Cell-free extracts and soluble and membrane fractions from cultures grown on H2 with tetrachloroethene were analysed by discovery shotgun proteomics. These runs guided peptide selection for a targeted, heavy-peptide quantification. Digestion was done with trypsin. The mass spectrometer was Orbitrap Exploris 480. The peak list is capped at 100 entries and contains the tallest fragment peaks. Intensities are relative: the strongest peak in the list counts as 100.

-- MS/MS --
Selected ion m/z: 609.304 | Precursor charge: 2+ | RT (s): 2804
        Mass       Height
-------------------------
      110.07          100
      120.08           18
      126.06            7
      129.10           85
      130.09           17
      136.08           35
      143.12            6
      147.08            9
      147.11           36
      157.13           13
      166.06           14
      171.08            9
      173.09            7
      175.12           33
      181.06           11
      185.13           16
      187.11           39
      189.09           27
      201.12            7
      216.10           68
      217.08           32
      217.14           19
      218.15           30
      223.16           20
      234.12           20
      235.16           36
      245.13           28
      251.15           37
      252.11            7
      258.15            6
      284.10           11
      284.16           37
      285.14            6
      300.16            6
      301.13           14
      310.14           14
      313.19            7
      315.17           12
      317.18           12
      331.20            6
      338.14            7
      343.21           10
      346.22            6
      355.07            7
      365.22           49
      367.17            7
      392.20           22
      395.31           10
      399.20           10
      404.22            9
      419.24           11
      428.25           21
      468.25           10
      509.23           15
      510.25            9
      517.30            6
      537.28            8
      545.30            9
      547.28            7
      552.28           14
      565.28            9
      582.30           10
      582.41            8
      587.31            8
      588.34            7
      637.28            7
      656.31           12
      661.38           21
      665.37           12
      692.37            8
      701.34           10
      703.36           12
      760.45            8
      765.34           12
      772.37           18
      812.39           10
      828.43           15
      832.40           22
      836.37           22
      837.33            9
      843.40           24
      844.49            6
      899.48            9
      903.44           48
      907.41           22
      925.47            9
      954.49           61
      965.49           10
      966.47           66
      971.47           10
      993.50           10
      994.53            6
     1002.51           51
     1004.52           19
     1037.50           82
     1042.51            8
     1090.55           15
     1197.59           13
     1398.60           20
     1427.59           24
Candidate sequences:
  SQVAEDALADAK | 99%
Calculated mass: 1216.5935 Da | Bond coverage: 9 of 11 | Measured neutral mass: 1216.593 Da | Order not fixed by the main ion series: S1-Q2, A9-D10
Ions assigned:
m/z 129.10: y1-H2O+
m/z 130.09: y1-NH3+
m/z 147.11: y1+
m/z 201.12: y2-NH3+
m/z 216.10: b2+
m/z 218.15: y2+
m/z 315.17: b3+
m/z 404.22: y4+
m/z 517.30: y5+
m/z 588.34: y6+
m/z 703.36: y7+
m/z 832.40: y8+
m/z 903.44: y9+
m/z 1002.51: y10+